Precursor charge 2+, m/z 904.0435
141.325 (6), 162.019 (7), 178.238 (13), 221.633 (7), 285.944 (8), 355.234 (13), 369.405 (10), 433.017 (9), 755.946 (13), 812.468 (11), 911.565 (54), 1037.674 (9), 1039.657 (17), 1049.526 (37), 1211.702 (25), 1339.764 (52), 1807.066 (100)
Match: ALLGLGAGDKPVLSQVLR
Certainty: good
Molecular formula: C81H143N23O23; Calculated mass: 1806.0727 Da; Precursor error: -0.1 ppm; Backbone bonds with an ion: 5 of 17; Source protein: Protein FAM114A2 (LOC113506397, A0A7E5WXM5); Position in protein: 303-320; Neutral mass: 1806.072 Da; Order not fixed by the main ion series: A1-G4, G6-A7, G8-D9, P11-R18
Peaks accounted for: b4 (355.234), y8 (911.565), y9 (1039.657), y11 (1211.702), y13 (1339.764), p (1807.066)

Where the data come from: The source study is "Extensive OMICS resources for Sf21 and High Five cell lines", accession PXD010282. Species in the dataset: Spodoptera frugiperda and Trichoplusia ni. Sample conditions: strain: High Five; material: cells; extract: tryptic peptides, high pH reversed-phase prefractionated; method: MaxQuant Andromeda peak list, HCD FTMS. The enzyme used for digestion was trypsin. Fragment peaks have been charge-reduced to 1+ wherever their charge could be determined.